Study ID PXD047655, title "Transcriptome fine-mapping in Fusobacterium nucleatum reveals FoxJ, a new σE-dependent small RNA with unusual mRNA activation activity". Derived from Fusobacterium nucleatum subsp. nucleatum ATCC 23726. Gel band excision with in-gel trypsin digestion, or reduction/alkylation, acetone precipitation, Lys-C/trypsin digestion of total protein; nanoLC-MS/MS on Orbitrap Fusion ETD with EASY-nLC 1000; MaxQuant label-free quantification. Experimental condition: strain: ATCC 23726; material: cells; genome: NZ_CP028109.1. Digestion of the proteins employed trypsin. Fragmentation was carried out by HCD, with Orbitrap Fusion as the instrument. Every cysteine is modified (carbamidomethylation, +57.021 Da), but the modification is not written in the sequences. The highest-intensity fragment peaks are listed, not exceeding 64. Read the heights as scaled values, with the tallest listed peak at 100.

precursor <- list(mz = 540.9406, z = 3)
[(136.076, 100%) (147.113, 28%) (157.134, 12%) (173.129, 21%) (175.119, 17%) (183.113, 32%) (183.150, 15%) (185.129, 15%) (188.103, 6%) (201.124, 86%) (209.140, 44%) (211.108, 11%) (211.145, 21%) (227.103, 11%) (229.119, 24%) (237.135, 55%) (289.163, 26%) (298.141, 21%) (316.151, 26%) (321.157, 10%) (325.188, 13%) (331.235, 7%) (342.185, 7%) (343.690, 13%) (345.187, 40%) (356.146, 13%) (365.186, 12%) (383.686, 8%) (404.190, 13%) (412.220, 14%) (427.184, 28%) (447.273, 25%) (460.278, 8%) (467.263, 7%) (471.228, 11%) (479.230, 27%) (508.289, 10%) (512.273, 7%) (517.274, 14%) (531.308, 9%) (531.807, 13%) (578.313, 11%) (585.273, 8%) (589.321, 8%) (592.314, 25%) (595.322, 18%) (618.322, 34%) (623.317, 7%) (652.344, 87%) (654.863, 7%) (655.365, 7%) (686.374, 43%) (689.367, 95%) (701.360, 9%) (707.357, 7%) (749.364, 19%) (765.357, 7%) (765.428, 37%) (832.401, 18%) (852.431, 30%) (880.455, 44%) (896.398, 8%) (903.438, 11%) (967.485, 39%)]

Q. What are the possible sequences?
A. HVPLMENNPEEAIK
Confidence: 0.99

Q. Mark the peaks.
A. y1 = 147.113, a2 = 209.140, b2 = 237.135, y3 = 331.235, y6 2+ = 343.690, b4 = 447.273, y4 = 460.278, b5 = 578.313, y5 = 589.321, y6 = 686.374, b6 = 707.357
Looks chimeric with: IAM[Oxidation]MTLDGGR, 2+, precursor 540.76. Ions: y1 = 175.119, b2 = 185.129, y3 = 289.163, y4 = 404.190, y5 = 517.274, y6 = 618.322, y7 = 749.364, y8 = 896.398